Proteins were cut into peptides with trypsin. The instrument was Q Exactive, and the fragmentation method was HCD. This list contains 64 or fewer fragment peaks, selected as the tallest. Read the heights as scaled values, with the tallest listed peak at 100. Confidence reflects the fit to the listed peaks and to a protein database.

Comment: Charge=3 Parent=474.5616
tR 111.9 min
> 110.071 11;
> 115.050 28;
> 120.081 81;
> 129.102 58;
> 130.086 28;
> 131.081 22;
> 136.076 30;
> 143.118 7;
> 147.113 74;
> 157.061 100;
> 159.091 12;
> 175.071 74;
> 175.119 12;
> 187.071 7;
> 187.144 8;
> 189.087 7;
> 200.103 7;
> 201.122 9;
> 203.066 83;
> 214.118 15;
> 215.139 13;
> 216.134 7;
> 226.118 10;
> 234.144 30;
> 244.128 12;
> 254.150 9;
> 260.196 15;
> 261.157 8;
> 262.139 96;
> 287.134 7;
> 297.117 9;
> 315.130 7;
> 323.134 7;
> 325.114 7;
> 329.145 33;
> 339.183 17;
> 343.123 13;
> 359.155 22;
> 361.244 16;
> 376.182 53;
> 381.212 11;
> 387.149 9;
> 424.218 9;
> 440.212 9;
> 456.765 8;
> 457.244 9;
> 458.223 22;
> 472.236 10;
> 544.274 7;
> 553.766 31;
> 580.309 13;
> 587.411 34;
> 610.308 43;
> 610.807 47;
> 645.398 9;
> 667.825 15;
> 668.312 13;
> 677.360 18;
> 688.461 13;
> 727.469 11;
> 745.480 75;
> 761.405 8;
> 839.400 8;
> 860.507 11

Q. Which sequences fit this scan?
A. SDLYRENYFSK
Reliability: secure, 99%

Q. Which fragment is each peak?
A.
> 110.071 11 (n/a);
> 115.050 28 (n/a);
> 120.081 81 (imm F);
> 129.102 58 (y(1)-H2O);
> 130.086 28 (y(1)-NH3);
> 131.081 22 (n/a);
> 136.076 30 (imm Y);
> 143.118 7 (n/a);
> 147.113 74 (y(1));
> 157.061 100 (n/a);
> 159.091 12 (n/a);
> 175.071 74 (a(2));
> 175.119 12 (n/a);
> 187.071 7 (n/a);
> 187.144 8 (n/a);
> 189.087 7 (n/a);
> 200.103 7 (n/a);
> 201.122 9 (n/a);
> 203.066 83 (b(2));
> 214.118 15 (n/a);
> 215.139 13 (n/a);
> 216.134 7 (y(2)-H2O);
> 226.118 10 (n/a);
> 234.144 30 (y(2));
> 244.128 12 (n/a);
> 254.150 9 (n/a);
> 260.196 15 (n/a);
> 261.157 8 (n/a);
> 262.139 96 (n/a);
> 287.134 7 (n/a);
> 297.117 9 (n/a);
> 315.130 7 (n/a);
> 323.134 7 (n/a);
> 325.114 7 (n/a);
> 329.145 33 (n/a);
> 339.183 17 (n/a);
> 343.123 13 (n/a);
> 359.155 22 (n/a);
> 361.244 16 (n/a);
> 376.182 53 (n/a);
> 381.212 11 (y(3));
> 387.149 9 (n/a);
> 424.218 9 (n/a);
> 440.212 9 (n/a);
> 456.765 8 (n/a);
> 457.244 9 (n/a);
> 458.223 22 (n/a);
> 472.236 10 (y(7)++);
> 544.274 7 (y(4));
> 553.766 31 (y(8)++);
> 580.309 13 (n/a);
> 587.411 34 (n/a);
> 610.308 43 (y(9)++);
> 610.807 47 (y(9)++ iso1);
> 645.398 9 (n/a);
> 667.825 15 (y(10)++);
> 668.312 13 (n/a);
> 677.360 18 (n/a);
> 688.461 13 (n/a);
> 727.469 11 (n/a);
> 745.480 75 (n/a);
> 761.405 8 (n/a);
> 839.400 8 (n/a);
> 860.507 11 (n/a)
Further peaks fit a co-eluting peptide: SDGTILTIK [z=2] - 260.196 y(2), 361.244 y(3), 587.411 y(5), 688.461 y(6), 745.480 y(7), 860.507 y(8)